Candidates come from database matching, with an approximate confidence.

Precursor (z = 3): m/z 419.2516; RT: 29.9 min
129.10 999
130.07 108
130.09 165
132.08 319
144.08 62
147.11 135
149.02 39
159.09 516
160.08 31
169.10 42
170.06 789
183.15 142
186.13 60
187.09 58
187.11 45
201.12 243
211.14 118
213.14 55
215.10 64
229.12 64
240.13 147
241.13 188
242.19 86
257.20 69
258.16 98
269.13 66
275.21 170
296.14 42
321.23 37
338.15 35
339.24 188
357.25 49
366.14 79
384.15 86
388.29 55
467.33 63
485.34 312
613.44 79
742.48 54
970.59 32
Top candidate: WVDLEKPLKK
Confidence: 99%
Chemical formula: C60H98N14O15 | Error: -0.5 ppm | Share of listed intensity explained: 49% | Backbone bonds with an ion: 7 of 9 | Protein match: Tyrosine-protein phosphatase non-receptor type 21 (PTPN21, Q16825) | Measured neutral mass: 1254.733 Da | Stretches of unproven order: W1-V2, D3-L4
Peak annotations: 129.10 y1-H2O; 159.09 imm. W; 485.34 y4; 339.24 internal KPL; 275.21 y2; 130.09 y1-NH3; 147.11 y1; 258.16 a2; 613.44 y5; 257.20 y2-H2O; 467.33 y4-H2O; 388.29 y3; 742.48 y6; 970.59 y8

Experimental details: Digest: trypsin. Data acquired on Orbitrap Fusion.